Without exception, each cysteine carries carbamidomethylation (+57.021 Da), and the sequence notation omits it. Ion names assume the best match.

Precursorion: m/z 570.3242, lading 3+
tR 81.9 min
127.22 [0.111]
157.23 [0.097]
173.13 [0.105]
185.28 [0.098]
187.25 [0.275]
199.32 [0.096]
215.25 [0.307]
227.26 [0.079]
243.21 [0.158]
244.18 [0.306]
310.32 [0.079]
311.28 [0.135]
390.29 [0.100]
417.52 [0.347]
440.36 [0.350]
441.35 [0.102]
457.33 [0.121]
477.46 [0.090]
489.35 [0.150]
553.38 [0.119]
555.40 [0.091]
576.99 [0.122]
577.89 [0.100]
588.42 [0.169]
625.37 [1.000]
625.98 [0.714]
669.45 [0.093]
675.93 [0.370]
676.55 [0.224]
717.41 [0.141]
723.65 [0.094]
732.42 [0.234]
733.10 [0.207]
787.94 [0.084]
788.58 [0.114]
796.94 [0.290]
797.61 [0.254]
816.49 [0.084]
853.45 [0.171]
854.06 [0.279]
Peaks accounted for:
390.29 y3
489.35 y4
588.42 y5
717.41 y6
185.28 b2
555.40 b6
440.36 b9++
625.37 y11-H2O++
157.23 a2 or y1-H2O
Sequences that fit:
* LAEAGLPLNLEVVSQR | 90%
Modified residues: none; Calculated monoisotopic mass: 1707.9519 Da; Precursor mass error: -0.7 ppm; Intensity explained: 27%; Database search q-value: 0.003; Order not fixed by the main ion series: L1-A2, E3-L6, P7-N9, S14-R16

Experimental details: Experimental condition: organism: Salmonella enterica serovar Typhimurium; material: cells; medium: M9CA medium with glucose. The protease here was trypsin. Analysis was carried out on Orbitrap Fusion Lumos. MS2 resolution: low (0.5 m/z tolerance).